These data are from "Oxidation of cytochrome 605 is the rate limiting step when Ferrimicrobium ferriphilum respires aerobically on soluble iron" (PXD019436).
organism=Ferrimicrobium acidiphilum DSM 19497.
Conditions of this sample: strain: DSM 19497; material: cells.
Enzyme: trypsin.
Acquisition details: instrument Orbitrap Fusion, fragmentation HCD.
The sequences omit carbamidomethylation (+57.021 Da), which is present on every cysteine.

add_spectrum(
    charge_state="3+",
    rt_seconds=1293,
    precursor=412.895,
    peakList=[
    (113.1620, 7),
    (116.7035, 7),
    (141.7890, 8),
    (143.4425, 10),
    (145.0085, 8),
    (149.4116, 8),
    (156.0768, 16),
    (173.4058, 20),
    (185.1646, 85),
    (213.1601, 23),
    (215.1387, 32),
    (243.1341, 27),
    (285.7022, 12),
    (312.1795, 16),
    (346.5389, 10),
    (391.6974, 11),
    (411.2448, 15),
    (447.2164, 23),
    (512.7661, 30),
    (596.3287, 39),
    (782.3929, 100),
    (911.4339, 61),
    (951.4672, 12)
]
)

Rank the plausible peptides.
IVIEGEGQVRH
Confidence: high

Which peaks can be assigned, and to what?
[(156.0768, "y1+"), (185.1646, "a2+"), (213.1601, "b2+"), (215.1387, "int. IE-CO"), (243.1341, "int. IE"), (312.1795, "y2+"), (391.6974, "y7++"), (411.2448, "y3+"), (447.2164, "y8-H2O++"), (512.7661, "y9++"), (596.3287, "y5+"), (782.3929, "y7+"), (911.4339, "y8+")]

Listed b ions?
b2.

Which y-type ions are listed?
y1, y2, y3, y5, y7, y8 and y9.

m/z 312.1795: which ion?
It is y2+ at m/z 312.1795: the last 2 residues (RH), charge 1+.